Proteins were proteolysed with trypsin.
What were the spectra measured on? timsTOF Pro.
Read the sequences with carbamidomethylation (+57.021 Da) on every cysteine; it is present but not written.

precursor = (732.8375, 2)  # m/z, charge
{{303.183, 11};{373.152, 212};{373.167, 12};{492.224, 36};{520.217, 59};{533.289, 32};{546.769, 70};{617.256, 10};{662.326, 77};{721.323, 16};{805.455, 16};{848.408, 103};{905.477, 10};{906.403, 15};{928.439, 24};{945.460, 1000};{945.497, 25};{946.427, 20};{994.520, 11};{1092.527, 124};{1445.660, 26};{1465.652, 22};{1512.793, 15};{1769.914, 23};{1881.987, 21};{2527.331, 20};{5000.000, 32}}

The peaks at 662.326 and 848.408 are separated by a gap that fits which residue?
The gap equals 186.082 and corresponds to tryptophan (W), which has a residue mass of 186.079.

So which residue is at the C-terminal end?
Residue: arginine (R).

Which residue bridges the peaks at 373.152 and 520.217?
The interval measures 147.065 and matches phenylalanine (F), residue mass 147.068.

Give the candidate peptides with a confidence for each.
GEWFPWENLMR
Confidence in the match: 99%
Also possible: n/a

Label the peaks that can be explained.
945.460 [y_7] | 373.152 [b_3] | 1092.527 [y_8] | 848.408 [y_6] | 662.326 [y_5] | 546.769 [y_8++] | 520.217 [b_4] | 492.224 [a_4] | 533.289 [y_4] | 928.439 [y_7-NH3]

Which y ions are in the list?
y4, y5, y6, y7 and y8.

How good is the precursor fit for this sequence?
Calculated m/z 732.8401 implies an error of -3.5 ppm.

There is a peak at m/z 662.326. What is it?
The peak at m/z 662.326 comes from y_5, that is, the last 5 residues (ENLMR), charge 1+.